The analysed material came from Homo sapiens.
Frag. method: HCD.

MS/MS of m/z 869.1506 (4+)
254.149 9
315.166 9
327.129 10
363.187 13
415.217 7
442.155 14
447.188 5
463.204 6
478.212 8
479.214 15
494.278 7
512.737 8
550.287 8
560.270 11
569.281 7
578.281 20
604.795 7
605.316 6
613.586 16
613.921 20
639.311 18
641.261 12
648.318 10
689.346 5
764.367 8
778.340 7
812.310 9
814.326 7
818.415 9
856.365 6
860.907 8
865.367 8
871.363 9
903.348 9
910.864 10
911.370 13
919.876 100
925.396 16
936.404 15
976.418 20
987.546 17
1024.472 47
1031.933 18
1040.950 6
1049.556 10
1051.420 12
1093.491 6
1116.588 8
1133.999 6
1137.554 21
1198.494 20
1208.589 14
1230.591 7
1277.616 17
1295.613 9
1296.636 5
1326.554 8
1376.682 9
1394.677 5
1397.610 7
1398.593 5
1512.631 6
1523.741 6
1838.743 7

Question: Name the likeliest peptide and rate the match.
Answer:
* TSDEQNHLVIASVQLPNDDAQFDASHYDSEK | 99%

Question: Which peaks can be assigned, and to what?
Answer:
363.187 → y3
478.212 → y4
778.340 → y6
865.367 → y7
936.404 → y8
1051.420 → y9
1198.494 → y10
1326.554 → y11
1397.610 → y12
1512.631 → y13
814.326 → y14(2+)
871.363 → y15(2+)
1838.743 → y16
919.876 → y16(2+)
613.586 → y16(3+)
976.418 → y17(2+)
812.310 → b7
925.396 → b8
463.204 → b8(2+)
1024.472 → b9
512.737 → b9(2+)
1137.554 → b10
569.281 → b10(2+)
1208.589 → b11
604.795 → b11(2+)
1295.613 → b12
648.318 → b12(2+)
1394.677 → b13
818.415 → b15(2+)
910.864 → y16-H2O(2+)
911.370 → y16-NH3(2+)
1031.933 → y18-NH3(2+)
560.270 → b10-H2O(2+)
1277.616 → b12-H2O
639.311 → b12-H2O(2+)
1376.682 → b13-H2O
689.346 → b13-NH3(2+)
315.166 → int(SVQ)
327.129 → int(PND)
442.155 → int(PNDD)
613.921 → y16(3+)+i

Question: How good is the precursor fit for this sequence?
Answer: The error is +2.2 ppm, given a calculated m/z of 869.1487.